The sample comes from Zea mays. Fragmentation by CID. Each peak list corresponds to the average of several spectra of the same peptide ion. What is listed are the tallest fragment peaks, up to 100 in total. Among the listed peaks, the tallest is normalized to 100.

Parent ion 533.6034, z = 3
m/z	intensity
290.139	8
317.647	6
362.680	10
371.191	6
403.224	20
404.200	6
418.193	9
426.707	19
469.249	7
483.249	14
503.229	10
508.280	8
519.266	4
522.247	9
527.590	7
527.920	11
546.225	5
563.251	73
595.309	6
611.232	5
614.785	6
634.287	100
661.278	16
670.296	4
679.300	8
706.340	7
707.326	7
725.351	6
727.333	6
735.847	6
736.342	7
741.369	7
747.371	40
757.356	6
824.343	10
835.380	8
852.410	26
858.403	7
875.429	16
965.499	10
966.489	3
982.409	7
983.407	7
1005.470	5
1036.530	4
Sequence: KLEHSEQLAC(+57.02)LDR (almost certain, 99%)
PTMs: carbamidomethylation on C10; Calculated monoisotopic mass: 1597.7882 Da; Matched intensity: 82%
Assigned peaks: {"y5": 634.29, "y4": 563.25, "y6": 747.37, "b7": 852.41, "y3": 403.22, "b7^2": 426.71, "y7": 875.43, "b8^2": 483.25, "p-NH3^3": 527.92, "b8": 965.50, "b6^2": 362.68, "b7-NH3^2": 418.19, "b7-NH3": 835.38, "b4": 508.28, "y11^2": 679.30, "y2": 290.14, "b6-H2O": 706.34, "y7-NH3": 858.40, "y12^2 M+1": 736.34, "p-H2O^3": 527.59, "b6-NH3": 707.33, "y12-NH3^2": 727.33, "y12^2": 735.85, "b5": 595.31, "y10^2": 614.79, "y5^2": 317.65, "EQL internal": 371.19, "y4-NH3": 546.23, "b9": 1036.53, "y11-H2O^2": 670.30, "b8 M+1": 966.49}